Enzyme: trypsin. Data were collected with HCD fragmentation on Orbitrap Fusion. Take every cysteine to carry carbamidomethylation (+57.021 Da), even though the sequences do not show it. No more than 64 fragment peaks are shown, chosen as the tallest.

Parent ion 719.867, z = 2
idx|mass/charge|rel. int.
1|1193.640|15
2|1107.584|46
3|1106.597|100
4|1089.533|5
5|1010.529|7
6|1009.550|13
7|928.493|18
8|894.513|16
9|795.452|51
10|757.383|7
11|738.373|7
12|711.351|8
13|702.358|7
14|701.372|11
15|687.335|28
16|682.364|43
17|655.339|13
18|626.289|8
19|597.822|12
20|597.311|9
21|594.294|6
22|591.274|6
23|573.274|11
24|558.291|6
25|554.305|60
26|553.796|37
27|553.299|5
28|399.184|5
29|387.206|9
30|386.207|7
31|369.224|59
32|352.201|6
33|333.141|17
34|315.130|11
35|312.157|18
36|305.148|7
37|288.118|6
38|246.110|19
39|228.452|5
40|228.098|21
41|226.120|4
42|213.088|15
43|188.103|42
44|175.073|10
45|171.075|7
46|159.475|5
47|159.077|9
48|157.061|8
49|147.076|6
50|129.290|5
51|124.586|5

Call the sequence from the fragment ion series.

Precursor m/z 719.867 at 2+ works out to 1437.719 Da neutral mass.

y series, read from the C-terminus, beginning at water plus a proton (19.018):
y ion 369.224: +350.206 = a gap of unknown composition
y ion 554.305: +185.081 = possibly A + N, or G + Q (order not shown)
y ion 682.364: +128.059 = Q
y ion 795.452: +113.088 = L/I
y ion 894.513: +99.061 = V
y ion 1009.550: +115.037 = D
y ion 1106.597: +97.047 = P
y ion 1193.640: +87.043 = S
Beyond the last y ion, up to the whole peptide (MH+): 245.09 = possibly M + N (order not shown)

Take a proton (1.007) as the start and read the b series from the N-terminus:
b2 175.073: +174.066 = tentatively S + S
b3 246.110: +71.037 = A
b4 333.141: +87.031 = S
b ion 757.383: +424.242 = a gap of unknown composition

Putting the steps together: <gap 174.066>ASPDVLQ<gap 185.081><gap 350.206>. This is not a full sequence. Mass does not tell L from I, so L stands for either.

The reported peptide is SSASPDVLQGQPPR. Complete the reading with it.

- SS: calculated 174.064, observed 174.066
- GQ: calculated 185.080, observed 185.081
- PPR: calculated 350.207, observed 350.206
Peptide mass: 1437.721 Da (calculated).

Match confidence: 0.99
Fragment ions:
- 147.076: a2
- 157.061: b2-H2O
- 159.077: internal SA
- 175.073: b2
- 213.088: internal PD
- 226.120: internal QP
- 228.098: b3-H2O
- 246.110: b3
- 305.148: a4
- 312.157: internal PDV
- 315.130: b4-H2O
- 333.141: b4
- 352.201: y3-NH3
- 369.224: y3
- 553.299: internal PDVLQ
- 553.796: y10 2+
- 554.305: y5
- 597.311: y11 2+
- 626.289: b7-H2O
- 682.364: y6
- 711.351: p-NH3 2+
- 757.383: b8
- 795.452: y7
- 894.513: y8
- 1009.550: y9
- 1106.597: y10
- 1193.640: y11